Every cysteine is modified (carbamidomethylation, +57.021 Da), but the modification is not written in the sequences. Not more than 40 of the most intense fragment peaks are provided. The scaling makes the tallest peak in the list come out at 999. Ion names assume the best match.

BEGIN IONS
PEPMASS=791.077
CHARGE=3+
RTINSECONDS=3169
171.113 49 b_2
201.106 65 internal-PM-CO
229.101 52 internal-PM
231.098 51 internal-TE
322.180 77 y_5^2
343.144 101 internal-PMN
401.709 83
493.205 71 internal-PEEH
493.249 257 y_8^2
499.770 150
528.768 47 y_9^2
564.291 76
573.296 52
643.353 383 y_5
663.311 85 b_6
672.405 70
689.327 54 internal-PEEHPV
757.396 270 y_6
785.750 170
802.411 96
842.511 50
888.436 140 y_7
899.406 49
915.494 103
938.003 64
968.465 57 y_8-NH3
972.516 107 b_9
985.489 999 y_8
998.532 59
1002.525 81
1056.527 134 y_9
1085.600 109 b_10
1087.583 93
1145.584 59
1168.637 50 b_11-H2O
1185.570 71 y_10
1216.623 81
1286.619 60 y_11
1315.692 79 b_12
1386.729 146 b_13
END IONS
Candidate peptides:
  VAPEEHPVLLTEAPMNPK[Acetyl]SNR (almost certain, 99%)
Modified residues: acetylation on K18
Chemical formula: C103H167N29O33S
Share of listed intensity explained: 72%
Cleavages seen: 10 of 20
Protein match: Actin (ACT1, P60010)
Species: Saccharomyces cerevisiae
Precursor neutral mass: 2370.209 Da

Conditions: Organism of origin: Saccharomyces cerevisiae. The study measures how much alanine is wrongly incorporated into yeast proteins when cells express one of 57 alanine tRNAs with altered anticodons. Each strain carries a single-copy plasmid with one tRNA variant under doxycycline induction, and the proteome is analysed by LC-MS/MS to detect substitutions of the codon-specified amino acid by alanine. Experimental condition: material: cells; medium: medium lacking leucine and uracil. enzyme=trypsin. Spectra were acquired by HCD fragmentation; the instrument was Orbitrap Eclipse.